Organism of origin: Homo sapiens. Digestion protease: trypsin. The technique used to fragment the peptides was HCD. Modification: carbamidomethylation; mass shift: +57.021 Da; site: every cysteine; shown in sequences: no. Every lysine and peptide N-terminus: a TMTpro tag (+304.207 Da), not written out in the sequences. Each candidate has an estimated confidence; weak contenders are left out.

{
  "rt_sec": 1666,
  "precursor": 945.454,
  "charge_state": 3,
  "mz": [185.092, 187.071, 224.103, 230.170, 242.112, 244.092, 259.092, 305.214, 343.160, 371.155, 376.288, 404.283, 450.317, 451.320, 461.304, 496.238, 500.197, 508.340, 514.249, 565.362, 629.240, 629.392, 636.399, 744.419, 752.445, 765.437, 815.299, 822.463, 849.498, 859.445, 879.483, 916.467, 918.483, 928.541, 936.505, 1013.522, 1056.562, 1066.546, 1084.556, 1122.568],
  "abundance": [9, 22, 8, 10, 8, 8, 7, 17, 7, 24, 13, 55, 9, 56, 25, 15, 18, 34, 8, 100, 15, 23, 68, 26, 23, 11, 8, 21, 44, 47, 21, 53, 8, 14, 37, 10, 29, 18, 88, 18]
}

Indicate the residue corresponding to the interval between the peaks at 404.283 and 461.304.
Gap 57.021: glycine (G), residue mass 57.021.

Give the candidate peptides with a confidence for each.
#1 VGPADDGPAPSGEEEGEGGGEAGGK (0.99)

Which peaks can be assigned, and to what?
565.362 y3; 1084.556 b9; 636.399 y4; 451.320 y1; 404.283 b1; 916.467 b7; 859.445 b6; 936.505 y8; 508.340 y2; 1056.562 a9; 744.419 b5; 461.304 b2; 371.155 PSGE internal; 629.392 b4; 187.071 AD internal; 879.483 y7; 822.463 y6; 500.197 PSGEE internal; 1122.568 y10; 1066.546 b9-H2O; 305.214 cleaved tag; 629.240 PSGEEE internal; 376.288 a1; 765.437 y5; 1013.522 b8; 185.092 PS internal; 224.103 PSG-H2O internal; 244.092 GEG internal; 242.112 PSG internal; 259.092 EE internal

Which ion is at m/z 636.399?
The peak at m/z 636.399 belongs to y4, i.e. the last 4 residues (AGGK), charge 1+.

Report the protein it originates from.
General transcription factor 3C polypeptide 4 (GTF3C4, Q9UKN8), residues 9 to 33.